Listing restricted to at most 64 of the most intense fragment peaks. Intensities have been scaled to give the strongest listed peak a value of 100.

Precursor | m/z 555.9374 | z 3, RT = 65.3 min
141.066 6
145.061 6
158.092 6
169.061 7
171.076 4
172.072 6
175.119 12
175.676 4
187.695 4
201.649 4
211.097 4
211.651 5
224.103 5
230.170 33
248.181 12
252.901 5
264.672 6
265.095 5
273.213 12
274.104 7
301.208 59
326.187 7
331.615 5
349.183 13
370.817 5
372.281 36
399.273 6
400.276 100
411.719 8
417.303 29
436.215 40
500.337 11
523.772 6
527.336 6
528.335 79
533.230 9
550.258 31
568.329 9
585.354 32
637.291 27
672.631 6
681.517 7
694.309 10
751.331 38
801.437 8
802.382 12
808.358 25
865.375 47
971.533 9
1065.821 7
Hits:
  (+229.16)-AVQGTDGGGGSNSSSR [firm]
Formula: C61[13C]4H109N22[15N]O28
Calculated monoisotopic mass: 1664.7917 Da
Mass error: -0.8 ppm
Explained intensity: 78%
Bond coverage: 13 of 15
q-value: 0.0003
Observed mass: 1664.790 Da
Assignments: internal GS (145.06), y1-NH3 (158.09), internal GGG (172.07), y1 (175.12), cleaved tag (230.17), a1 (273.21), internal GTD (274.10), b1 (301.21), y3 (349.18), a2 (372.28), b2 (400.28), y4 (436.22), a3 (500.34), b3 (528.34), y5-NH3 (533.23), y5 (550.26), b4-NH3 (568.33), b4 (585.35), y6 (637.29), y7 (694.31), y8 (751.33), b6 (801.44), y9 (808.36), y10 (865.38)

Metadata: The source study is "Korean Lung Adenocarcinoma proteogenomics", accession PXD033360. The analysed material came from Homo sapiens. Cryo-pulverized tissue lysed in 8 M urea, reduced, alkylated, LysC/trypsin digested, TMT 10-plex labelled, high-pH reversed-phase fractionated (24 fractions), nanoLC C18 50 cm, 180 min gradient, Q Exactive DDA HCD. Sample conditions: material: lung tissue; clinical group: never-smoker lung adenocarcinoma without EGFR or ALK alteration; extract: tryptic peptides, high-pH reversed-phase fraction, global proteome; fraction: 19. The enzyme used for digestion was trypsin. Run on Q Exactive, fragmented with HCD.